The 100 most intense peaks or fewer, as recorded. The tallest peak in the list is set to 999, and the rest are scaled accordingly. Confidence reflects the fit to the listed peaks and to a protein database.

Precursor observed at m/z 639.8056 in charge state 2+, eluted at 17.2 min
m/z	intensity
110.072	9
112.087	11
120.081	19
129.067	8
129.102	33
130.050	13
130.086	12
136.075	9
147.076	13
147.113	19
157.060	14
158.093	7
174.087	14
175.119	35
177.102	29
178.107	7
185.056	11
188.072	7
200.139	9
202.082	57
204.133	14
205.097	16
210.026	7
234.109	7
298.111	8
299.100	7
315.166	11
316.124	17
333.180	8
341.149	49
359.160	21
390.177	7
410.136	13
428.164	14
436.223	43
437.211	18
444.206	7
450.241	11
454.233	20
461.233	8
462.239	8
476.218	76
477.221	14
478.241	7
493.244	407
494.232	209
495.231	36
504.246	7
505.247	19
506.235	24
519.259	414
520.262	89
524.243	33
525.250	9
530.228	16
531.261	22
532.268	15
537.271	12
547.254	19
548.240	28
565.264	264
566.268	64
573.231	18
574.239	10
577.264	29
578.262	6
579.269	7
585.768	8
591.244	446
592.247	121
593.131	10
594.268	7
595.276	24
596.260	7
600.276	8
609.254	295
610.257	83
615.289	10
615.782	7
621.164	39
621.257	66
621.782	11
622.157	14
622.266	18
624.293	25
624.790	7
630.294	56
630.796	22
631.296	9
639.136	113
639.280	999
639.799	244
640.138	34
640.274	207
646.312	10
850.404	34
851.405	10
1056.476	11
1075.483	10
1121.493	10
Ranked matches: {"NSNIGFNAQEGK": "highly likely, 90%"}
Precursor error: -2.6 ppm
Share of listed intensity explained: 6%
Bond coverage: 8 of 11
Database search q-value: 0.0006
Protein match: Heat shock protein 60 (PF3D7_1015600, Q8IJN9)
Organism: Plasmodium falciparum
Neutral mass: 1277.597 Da
Order taken from the database: N1-S2, G5-F6, N7-A8
Peak identities:
mz,ion
120.081,immonium F
129.102,y1-H2O
130.086,y1-NH3
147.113,y1
174.087,a2
185.056,b2-NH3
202.082,b2
204.133,y2
298.111,b3-H2O
299.100,b3-NH3
315.166,y3-H2O
316.124,b3
333.180,y3
444.206,y4-NH3
461.233,y4
615.289,b6-H2O
646.312,y6
850.404,y8
851.405,y8 isotope
1075.483,b10

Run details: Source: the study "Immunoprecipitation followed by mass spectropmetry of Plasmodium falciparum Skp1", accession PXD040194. Sample species: Plasmodium falciparum 3D7. Cleavage enzyme: trypsin. Precursors were fragmented using HCD; instrument: Q Exactive HF.